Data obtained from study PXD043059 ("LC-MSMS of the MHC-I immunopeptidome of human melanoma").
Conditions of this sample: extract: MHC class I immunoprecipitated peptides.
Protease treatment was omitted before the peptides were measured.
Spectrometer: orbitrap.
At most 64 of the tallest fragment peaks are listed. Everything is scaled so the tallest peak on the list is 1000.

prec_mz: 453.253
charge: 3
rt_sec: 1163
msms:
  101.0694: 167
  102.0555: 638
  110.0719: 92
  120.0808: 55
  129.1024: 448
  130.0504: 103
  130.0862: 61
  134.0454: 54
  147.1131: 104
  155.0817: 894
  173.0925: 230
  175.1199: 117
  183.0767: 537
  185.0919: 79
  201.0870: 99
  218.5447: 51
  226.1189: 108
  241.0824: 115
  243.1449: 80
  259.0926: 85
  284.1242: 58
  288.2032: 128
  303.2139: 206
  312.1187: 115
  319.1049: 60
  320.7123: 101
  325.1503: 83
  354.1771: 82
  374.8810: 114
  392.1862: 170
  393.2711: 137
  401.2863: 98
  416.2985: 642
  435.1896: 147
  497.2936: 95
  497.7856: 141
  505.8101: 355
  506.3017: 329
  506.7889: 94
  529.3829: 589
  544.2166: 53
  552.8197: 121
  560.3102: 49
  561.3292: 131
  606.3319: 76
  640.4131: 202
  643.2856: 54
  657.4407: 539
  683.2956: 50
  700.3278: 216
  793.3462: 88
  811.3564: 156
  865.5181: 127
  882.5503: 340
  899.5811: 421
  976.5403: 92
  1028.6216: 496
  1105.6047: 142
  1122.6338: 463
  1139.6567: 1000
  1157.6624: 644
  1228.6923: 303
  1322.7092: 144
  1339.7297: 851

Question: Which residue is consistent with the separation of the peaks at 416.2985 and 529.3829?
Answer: The peaks are 113.0844 apart, matching leucine or isoleucine (L/I) with residue mass 113.0841.

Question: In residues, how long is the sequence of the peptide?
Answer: Residue count: 11.

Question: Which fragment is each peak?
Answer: 147.11 y1 +K; 303.21 y2 +R; 416.30 y3 +I; 529.38 y4 +I; 657.44 y5 +Q; 393.27 y6^2+ +K; 899.58 y7 +N; 1028.62 y8 +E; 1157.66 y9 +E; 1228.69 y10 +A; 201.09 b2 +EA; 129.10 y1-18; 130.09 y1-17; 640.41 y5-17; 320.71 y5-17^2+; 882.55 y7-17; 505.81 y8-18^2+; 506.30 y8-17^2+; 1139.66 y9-18; 183.08 b2-18; 312.12 b3-18; 683.30 b6-18; 811.36 b7-18; 102.06 a1; 173.09 a2; 241.08 int. EE-18; 243.14 int. NK; 259.09 int. EE; 101.07 imm. Q

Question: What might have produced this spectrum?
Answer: EAEENKQIIRK (very strong)

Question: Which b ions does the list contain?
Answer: b2.

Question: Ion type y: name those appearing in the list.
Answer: y1, y2, y3, y4, y5, y6, y7, y8, y9 and y10.

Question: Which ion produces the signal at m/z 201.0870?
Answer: m/z 201.0870, ion b2, the first 2 residues (EA), charge 1+.

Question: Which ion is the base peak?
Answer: m/z 1139.6567 corresponds to y9-18, i.e. the last 9 residues (EENKQIIRK), charge 1+ after loss of water.